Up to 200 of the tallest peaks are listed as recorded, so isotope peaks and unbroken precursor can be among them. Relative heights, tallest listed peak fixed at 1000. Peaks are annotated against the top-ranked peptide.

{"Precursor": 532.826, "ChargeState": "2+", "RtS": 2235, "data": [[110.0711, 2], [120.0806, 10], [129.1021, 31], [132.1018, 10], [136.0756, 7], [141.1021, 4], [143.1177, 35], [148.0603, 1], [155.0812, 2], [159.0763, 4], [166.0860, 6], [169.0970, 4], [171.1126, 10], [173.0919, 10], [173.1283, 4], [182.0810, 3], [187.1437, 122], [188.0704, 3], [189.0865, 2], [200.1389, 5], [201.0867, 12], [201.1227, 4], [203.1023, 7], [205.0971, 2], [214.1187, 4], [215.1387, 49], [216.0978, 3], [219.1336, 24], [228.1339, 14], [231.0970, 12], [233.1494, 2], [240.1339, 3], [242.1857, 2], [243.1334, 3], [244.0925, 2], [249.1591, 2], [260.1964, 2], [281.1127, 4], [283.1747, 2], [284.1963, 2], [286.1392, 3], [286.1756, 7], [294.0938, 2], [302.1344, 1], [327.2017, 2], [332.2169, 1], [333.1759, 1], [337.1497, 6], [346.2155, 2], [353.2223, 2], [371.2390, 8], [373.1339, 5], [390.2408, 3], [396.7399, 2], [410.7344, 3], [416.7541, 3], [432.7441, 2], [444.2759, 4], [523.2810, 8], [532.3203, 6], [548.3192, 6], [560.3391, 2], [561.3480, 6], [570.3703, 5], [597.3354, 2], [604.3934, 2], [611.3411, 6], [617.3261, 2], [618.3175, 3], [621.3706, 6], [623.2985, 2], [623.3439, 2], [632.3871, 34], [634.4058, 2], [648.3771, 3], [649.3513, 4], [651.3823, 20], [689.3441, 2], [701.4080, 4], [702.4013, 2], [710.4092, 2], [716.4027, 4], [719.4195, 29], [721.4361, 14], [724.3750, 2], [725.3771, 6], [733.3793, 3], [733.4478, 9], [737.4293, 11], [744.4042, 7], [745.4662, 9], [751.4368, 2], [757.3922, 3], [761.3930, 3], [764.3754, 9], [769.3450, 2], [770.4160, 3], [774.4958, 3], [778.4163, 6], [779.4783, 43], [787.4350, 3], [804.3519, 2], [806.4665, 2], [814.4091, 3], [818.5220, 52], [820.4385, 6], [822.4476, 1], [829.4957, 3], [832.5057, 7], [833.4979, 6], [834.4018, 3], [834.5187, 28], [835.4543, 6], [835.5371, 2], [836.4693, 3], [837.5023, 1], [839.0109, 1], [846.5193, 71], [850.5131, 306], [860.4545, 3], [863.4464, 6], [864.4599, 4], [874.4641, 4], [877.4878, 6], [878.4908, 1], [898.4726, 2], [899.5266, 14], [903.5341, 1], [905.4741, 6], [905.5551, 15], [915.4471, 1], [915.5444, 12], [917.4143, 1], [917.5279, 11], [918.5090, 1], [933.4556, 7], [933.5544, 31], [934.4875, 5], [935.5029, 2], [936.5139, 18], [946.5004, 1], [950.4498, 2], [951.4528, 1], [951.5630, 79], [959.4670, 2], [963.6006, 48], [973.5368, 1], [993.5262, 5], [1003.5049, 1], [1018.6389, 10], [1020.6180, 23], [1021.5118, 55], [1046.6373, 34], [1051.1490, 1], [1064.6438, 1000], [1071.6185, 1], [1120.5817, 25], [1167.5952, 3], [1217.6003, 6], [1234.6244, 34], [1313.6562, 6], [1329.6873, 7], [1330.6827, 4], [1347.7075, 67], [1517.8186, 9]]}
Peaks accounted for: 132.1018 y1+, 136.0756 immonium Y, 187.1437 a2+, 201.1227 y2-H2O+, 215.1387 b2+, 219.1336 y2+, 286.1756 b3+, 332.2169 y3+, 390.2408 y6++, 416.7541 y7-H2O++, 561.3480 internal KRYI, 570.3703 b5+, 651.3823 y5+, 716.4027 b6-NH3+, 779.4783 y6+, 818.5220 a7+, 829.4957 b7-NH3+, 832.5057 y7-H2O+, 846.5193 b7+, 850.5131 y7+, 905.5551 a8+, 915.5444 b8-H2O+, 933.5544 b8+, 963.6006 y8+, 1064.6438 precursor+
First choice: TLAKRYISL
Posterior probability: 99%
Cleavages seen: 8 of 8; Organism: Homo sapiens; Order taken from the database: none

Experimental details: The sample was sourced from Homo sapiens. The study asks whether proteasome-catalyzed peptide cis-splicing generates HLA class I-bound HIV-1 epitopes on infected cells. HLA-I peptides were immunoprecipitated from HIV-1-infected and uninfected human cell lines (C8166 T cells and CD4.221 single HLA allele transfectants) and sequenced de novo by LC-MS/MS to find spliced viral peptides. Sample conditions: strain: C8166; material: T cell line cells; treatment: uninfected; extract: HLA class I-bound peptides (W6/32 immunoprecipitation). Protease digestion: not performed. The measurements were made on Orbitrap Fusion Lumos.